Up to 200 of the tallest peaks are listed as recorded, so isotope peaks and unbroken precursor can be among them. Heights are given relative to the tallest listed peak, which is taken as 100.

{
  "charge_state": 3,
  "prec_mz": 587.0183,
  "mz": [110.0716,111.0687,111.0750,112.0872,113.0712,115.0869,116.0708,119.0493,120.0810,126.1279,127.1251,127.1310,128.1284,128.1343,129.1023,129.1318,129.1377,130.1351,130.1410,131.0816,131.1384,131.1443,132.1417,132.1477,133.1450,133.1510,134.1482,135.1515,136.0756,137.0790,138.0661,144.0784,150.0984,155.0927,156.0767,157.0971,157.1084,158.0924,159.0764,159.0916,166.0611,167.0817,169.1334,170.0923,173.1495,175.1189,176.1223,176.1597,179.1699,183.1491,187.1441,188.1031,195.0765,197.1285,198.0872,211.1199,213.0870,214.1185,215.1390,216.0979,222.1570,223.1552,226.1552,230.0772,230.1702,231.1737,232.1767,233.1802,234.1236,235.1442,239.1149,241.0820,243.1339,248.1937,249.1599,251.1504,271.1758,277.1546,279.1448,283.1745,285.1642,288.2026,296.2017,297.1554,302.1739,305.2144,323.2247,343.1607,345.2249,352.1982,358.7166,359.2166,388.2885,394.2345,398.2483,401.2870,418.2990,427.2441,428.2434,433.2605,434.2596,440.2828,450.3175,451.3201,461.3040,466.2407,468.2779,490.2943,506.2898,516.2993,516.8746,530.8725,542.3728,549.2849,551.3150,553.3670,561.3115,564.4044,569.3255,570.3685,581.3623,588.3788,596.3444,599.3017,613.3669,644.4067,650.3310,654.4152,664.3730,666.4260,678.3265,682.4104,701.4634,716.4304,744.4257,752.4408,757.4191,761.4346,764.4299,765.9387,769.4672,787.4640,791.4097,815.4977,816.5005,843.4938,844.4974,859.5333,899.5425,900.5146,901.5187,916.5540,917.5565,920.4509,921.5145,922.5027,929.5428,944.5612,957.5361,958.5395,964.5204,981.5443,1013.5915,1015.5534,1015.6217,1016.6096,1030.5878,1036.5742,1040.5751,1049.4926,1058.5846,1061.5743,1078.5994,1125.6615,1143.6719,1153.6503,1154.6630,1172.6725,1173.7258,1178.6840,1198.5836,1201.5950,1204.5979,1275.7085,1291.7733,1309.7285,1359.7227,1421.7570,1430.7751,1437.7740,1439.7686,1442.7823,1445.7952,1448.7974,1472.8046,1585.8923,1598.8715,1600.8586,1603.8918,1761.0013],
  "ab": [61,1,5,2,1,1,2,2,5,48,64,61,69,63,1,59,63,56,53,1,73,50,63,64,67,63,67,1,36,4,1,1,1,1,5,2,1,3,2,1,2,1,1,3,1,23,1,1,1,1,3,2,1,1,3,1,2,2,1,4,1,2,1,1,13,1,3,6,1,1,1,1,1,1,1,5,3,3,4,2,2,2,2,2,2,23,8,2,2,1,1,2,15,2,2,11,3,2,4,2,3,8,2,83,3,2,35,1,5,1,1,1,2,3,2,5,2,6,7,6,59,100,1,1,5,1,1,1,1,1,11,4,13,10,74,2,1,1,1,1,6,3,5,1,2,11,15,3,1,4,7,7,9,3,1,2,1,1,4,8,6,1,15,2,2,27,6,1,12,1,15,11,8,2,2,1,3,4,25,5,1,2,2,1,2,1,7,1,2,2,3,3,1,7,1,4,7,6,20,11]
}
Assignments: [(451.3201, "y1+"), (744.4257, "b3+"), (131.1384, "reporter"), (128.1284, "reporter"), (134.1482, "reporter"), (133.1450, "reporter"), (132.1477, "reporter"), (127.1251, "reporter"), (132.1417, "reporter"), (129.1377, "reporter"), (128.1343, "reporter"), (133.1510, "reporter"), (110.0716, "imm. H"), (127.1310, "reporter"), (129.1318, "reporter"), (581.3623, "b2+"), (130.1351, "reporter"), (130.1410, "reporter"), (131.1443, "reporter"), (126.1279, "reporter"), (136.0756, "imm. Y"), (468.2779, "b1+"), (305.2144, "whole tag"), (1058.5846, "b7+"), (701.4634, "y3+"), (1040.5751, "b7-H2O+"), (843.4938, "b4+"), (716.4304, "a3+"), (440.2828, "a1+"), (916.5540, "y6+"), (570.3685, "y2-H2O+"), (1030.5878, "a7+"), (1178.6840, "y8+"), (251.1504, "internal LH"), (111.0750, "imm. H iso1"), (553.3670, "a2+"), (957.5361, "b6+"), (900.5146, "b5+"), (137.0790, "imm. Y iso1"), (216.0979, "internal GGT"), (198.0872, "internal GGT-H2O"), (859.5333, "y5+"), (277.1546, "internal LY"), (187.1441, "internal TL-CO"), (157.0971, "internal VG"), (223.1552, "internal LH-CO"), (1015.6217, "y7+"), (1291.7733, "y9+"), (159.0764, "internal GT"), (214.1185, "internal VGG"), (131.0816, "internal GT-CO"), (215.1390, "internal TL"), (815.4977, "a4+"), (352.1982, "internal TLH"), (249.1599, "internal LY-CO"), (197.1285, "internal TL-H2O"), (1153.6503, "b8-H2O+"), (929.5428, "a6+"), (129.1023, "internal VG-CO"), (135.1515, "reporter")]
Best hit: [TMTpro]-YLYVGGTLHK[TMTpro]
How sure: almost certain
Modified residues: a TMTpro tag on the N-terminus and a TMTpro tag on K10 | Formula: C71[13C]14H133N15[15N]4O20 | Calculated mass: 1758.0325 Da | Precursor mass error: +0.3 ppm | Share of listed intensity explained: 71% | Bond coverage: 8 of 9 | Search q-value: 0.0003 | From protein: Protoporphyrinogen oxidase (PPOX, A0A9F2PMR2) | Protein positions: 98-107 | Neutral mass: 1758.033 Da | Stretches of unproven order: L8-H9

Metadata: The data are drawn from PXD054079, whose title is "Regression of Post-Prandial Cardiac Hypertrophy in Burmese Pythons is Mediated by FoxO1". The specimen is from Python bivittatus. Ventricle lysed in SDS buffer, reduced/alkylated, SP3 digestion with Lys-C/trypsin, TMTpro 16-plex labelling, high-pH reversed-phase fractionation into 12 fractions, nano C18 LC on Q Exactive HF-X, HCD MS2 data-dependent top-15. Conditions of this sample: material: heart ventricle tissue; mixed: pooled feeding timepoints (TMT multiplex). Proteins were cut into peptides with trypsin. Mass spectrometer used: Q Exactive HF-X. Fragments with a clear isotope pattern were recalculated as singly charged ions.